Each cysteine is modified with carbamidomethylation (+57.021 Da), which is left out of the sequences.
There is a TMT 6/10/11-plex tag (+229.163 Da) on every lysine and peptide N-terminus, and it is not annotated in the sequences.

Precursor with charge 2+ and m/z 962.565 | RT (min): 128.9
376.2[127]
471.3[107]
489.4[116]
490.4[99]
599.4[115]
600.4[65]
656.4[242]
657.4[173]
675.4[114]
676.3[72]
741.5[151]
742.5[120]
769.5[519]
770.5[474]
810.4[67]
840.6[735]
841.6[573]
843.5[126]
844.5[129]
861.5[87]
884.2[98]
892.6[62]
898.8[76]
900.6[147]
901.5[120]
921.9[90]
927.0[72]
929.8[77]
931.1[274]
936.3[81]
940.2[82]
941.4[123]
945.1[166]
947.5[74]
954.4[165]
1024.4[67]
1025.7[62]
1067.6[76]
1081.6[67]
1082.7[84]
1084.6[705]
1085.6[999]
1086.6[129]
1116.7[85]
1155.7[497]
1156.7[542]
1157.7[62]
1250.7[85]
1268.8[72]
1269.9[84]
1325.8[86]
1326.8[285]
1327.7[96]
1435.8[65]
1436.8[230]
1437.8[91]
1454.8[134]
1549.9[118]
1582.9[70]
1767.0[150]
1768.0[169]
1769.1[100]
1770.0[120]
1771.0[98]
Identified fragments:
y1: 376.2
y2: 489.4
y4: 675.4
y6: 843.5
y7: 900.6
y9: 1084.6
y10: 1155.7
y11: 1268.8
y12: 1325.8
b2: 471.3
b3: 599.4
b4: 656.4
b5: 769.5
b6: 840.6
b9: 1081.6
y9-NH3: 1067.6
y11-H2O: 1250.7
y13-NH3: 1436.8
a5: 741.5
y13-NH3 isotope: 1437.8
Ranking:
1) LQQGIAPSGPAGELK	0.99
Mods: only the fixed ones; Chemical formula: C80[13C]8H148N20[15N]2O25; Matched intensity: 39%; Cleavages seen: 10 of 14; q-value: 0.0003; From protein: Nucleobindin-2 (Nucb2, P81117); Organism: Mus musculus

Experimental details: The sample originates from Mus musculus. Enzyme: trypsin. For these measurements the instrument was Orbitrap Fusion Lumos and fragmentation was done by CID. The fragment scans are low resolution (about ±0.5 m/z).